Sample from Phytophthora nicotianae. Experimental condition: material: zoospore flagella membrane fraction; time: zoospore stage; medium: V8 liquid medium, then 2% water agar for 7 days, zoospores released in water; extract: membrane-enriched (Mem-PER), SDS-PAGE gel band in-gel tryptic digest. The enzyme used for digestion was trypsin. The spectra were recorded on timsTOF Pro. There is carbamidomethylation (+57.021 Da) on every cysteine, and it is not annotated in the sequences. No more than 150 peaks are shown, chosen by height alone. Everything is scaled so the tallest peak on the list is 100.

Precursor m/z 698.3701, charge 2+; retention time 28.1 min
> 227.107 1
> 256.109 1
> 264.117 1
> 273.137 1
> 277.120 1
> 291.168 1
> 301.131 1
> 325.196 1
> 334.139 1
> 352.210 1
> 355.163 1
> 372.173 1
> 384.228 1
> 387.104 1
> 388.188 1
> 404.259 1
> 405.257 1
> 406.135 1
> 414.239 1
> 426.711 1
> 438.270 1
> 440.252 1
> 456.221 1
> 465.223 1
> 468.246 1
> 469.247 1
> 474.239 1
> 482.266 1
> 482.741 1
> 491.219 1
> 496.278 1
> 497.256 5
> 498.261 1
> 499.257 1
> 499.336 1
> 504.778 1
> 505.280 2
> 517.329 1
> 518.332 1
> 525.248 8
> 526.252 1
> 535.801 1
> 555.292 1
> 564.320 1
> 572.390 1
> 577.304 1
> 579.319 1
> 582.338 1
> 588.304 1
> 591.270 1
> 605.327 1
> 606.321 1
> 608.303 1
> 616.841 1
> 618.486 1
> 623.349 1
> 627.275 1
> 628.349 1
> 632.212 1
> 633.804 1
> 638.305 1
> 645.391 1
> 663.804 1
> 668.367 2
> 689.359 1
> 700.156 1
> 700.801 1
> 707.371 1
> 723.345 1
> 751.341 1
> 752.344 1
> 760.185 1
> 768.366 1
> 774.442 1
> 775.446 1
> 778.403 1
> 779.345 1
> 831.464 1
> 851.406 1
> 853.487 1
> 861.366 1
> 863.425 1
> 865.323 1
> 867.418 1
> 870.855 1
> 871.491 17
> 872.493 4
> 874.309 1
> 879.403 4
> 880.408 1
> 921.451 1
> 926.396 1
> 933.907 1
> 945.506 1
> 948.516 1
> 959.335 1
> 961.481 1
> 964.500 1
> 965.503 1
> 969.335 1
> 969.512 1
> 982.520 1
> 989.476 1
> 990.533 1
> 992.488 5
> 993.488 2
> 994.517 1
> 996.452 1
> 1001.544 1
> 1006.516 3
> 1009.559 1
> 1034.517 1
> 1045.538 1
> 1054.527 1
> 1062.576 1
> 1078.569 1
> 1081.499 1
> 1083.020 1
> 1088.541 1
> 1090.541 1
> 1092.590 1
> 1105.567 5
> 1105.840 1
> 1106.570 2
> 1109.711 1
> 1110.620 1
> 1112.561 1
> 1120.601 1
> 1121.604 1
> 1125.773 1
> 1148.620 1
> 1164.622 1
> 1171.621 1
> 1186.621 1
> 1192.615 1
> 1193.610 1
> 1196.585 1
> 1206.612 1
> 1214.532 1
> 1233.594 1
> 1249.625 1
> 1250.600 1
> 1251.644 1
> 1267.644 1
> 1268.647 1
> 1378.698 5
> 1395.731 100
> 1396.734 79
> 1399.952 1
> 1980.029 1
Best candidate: (pyro)-QLYHPEQIISGK
Assignment confidence: almost certain
Monoisotopic mass: 1394.7194 Da
Bonds covered: 10 of 11
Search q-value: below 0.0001
Precursor neutral mass: 1394.726 Da
Peak assignments: y3 (291.168), int. PEQ (355.163), b3 (388.188), int. PEQI (468.246), a4 (497.256), a4 iso1 (498.261), y9++ (504.778), b4 (525.248), b4 iso1 (526.252), y10-H2O++ (577.304), y6 (645.391), int. PEQIIS (668.367), prec-H2O++ (689.359), a6 (723.345), b6 (751.341), b6 iso1 (752.344), y7 (774.442), y7 iso1 (775.446), a7 (851.406), y8-H2O (853.487), y8 (871.491), y8 iso1 (872.493), b7 (879.403), b7 iso1 (880.408), y9-H2O (990.533), b8 (992.488), b8 iso1 (993.488), b9-NH3 (1088.541), b9 (1105.567), b9 iso1 (1106.570), y10 (1171.621), b10 (1192.615), b11 (1249.625), prec (1395.731), prec iso1 (1396.734)